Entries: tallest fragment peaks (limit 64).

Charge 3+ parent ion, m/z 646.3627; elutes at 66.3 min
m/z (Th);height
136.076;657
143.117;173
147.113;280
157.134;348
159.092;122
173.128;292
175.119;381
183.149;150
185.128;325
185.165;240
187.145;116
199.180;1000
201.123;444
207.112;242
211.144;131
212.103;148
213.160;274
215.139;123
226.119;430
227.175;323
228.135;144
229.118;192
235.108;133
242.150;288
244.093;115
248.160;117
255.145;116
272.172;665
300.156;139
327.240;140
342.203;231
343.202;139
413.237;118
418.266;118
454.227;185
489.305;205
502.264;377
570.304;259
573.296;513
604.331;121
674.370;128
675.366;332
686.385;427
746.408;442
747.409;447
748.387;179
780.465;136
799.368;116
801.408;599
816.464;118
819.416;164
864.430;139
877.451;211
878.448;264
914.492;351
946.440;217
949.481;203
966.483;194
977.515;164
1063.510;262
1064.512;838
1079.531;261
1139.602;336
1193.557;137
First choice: ALGIATALSPQIDLATEPR [high]
Modifications: none
Theoretical neutral mass: 1936.0629 Da
Share of listed intensity explained: 36%
Residues whose order the peaks leave open: A1-L2, I4-S9, P10-Q11, T16-E17
Annotated peaks:
mz,ion
157.13,a2
175.12,y1
185.13,b2
242.15,b3
255.15,y2-NH3
272.17,y2
300.16,DLA internal
342.20,IDL internal
413.24,IDLA internal
454.23,PQID internal
502.26,y4
570.30,y10²⁺
573.30,y5
686.39,y6
747.41,y14-H2O²⁺
780.47,b9-H2O
801.41,y7
914.49,y8
1139.60,y10

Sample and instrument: This one is from Maribacter sp. MAR_2009_72. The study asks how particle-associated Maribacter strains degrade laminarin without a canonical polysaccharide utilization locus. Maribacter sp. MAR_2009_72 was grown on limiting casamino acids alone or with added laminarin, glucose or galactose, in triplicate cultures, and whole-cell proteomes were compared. Enzyme used for proteolysis: trypsin. Spectra from Q Exactive HF, fragmentation method HCD.